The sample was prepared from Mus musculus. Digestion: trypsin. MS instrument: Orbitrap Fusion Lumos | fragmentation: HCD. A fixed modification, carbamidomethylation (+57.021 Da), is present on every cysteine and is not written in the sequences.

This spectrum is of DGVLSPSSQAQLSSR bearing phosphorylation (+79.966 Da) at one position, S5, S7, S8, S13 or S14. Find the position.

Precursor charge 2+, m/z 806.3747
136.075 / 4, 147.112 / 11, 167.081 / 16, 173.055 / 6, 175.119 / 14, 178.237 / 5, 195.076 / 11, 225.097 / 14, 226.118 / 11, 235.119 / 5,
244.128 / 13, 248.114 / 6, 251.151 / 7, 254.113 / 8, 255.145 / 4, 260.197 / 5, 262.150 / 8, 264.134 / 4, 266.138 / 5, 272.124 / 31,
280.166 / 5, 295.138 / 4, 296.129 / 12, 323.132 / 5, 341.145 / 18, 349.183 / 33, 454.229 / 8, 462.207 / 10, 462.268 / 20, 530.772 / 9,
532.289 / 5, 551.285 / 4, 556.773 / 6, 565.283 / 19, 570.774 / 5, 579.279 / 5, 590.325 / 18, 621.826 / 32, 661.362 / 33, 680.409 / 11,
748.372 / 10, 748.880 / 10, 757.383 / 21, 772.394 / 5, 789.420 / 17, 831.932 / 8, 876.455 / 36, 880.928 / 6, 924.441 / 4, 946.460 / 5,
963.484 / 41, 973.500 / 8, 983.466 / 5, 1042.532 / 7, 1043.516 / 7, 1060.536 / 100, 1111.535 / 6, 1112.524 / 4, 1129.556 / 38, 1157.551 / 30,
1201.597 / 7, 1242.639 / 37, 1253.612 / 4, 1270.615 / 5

The modification is located at S5, i.e. DGVLS(ph)PSSQAQLSSR. There is a fit between y10++ at 530.772, y9 at 963.484 and y10 at 1060.536 and S5, and none between y10++ at 530.772, y9 at 963.484 and y10 at 1060.536 and S7. The fragment evidence, y8 at 876.455, y9 at 963.484 and y10 at 1060.536, agrees with S5 but not with S8. Agreement with y8 at 876.455, y9 at 963.484 and y10 at 1060.536 is found for S5 but not for S13.

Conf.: 99%
Interpreted peaks: 173.055 b2, 175.119 y1, 244.128 a3, 254.113 b3-H2O, 262.150 y2, 272.124 b3, 349.183 y3, 454.229 b5-H3PO4, 462.268 y4, 530.772 y10++, 551.285 b6-H3PO4, 565.283 y11-H3PO4++, 590.325 y5, 621.826 y12-H3PO4++, 661.362 y6, 757.383 precursor-H3PO4++, 772.394 y7-NH3, 789.420 y7, 876.455 y8, 924.441 b10-H3PO4, 946.460 y9-NH3, 963.484 y9, 1042.532 y10-H2O, 1043.516 y10-NH3, 1060.536 y10, 1129.556 y11-H3PO4, 1242.639 y12-H3PO4